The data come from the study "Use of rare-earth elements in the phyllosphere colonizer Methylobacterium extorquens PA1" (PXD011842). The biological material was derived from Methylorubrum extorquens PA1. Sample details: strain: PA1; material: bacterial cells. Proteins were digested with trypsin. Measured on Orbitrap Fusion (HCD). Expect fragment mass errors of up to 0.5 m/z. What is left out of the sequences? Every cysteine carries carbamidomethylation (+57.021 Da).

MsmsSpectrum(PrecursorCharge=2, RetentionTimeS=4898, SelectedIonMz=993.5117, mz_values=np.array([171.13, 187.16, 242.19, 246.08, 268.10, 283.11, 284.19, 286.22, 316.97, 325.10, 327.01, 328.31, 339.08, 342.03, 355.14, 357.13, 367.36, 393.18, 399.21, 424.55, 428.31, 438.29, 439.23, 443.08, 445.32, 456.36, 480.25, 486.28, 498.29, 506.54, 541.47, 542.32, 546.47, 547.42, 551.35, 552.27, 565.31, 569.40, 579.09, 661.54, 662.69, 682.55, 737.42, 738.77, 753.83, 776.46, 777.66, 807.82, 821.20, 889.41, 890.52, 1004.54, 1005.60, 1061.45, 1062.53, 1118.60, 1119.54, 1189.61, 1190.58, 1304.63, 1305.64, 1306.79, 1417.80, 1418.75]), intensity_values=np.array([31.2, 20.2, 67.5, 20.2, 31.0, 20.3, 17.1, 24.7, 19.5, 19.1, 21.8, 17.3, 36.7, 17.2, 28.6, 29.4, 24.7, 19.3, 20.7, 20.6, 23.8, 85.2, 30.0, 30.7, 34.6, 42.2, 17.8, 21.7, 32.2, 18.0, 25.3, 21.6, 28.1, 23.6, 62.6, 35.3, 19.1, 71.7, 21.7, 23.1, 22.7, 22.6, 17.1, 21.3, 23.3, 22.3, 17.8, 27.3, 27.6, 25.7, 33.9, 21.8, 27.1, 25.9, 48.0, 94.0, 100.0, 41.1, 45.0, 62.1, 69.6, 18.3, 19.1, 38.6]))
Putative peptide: AVALTLLDAGGDLDDTGAAAR [very high]
Elemental formula: C83H140N24O32
Precursor error: +1.2 ppm
Matched intensity: 39%
Protein: Cytidylate kinase (cmk, A0AAX3WPA6)
Protein positions: 51-71
Species: Methylorubrum extorquens
Residues whose order the peaks leave open: A1-V2, L4-T5, G17-A19, A20-R21
Fragment annotation: 171.13: b2 | 242.19: b3 | 246.08: y2 | 428.31: a5 or y5-NH3 | 438.29: b5-H2O | 439.23: b5-H2O+i | 445.32: y5 | 456.36: b5 | 541.47: a6 | 546.47: y6 | 569.40: b6 | 682.55: b7 | 776.46: y8 | 889.41: y9 | 1004.54: y10 | 1061.45: y11 | 1118.60: y12 | 1189.61: y13 | 1304.63: y14 | 1417.80: y15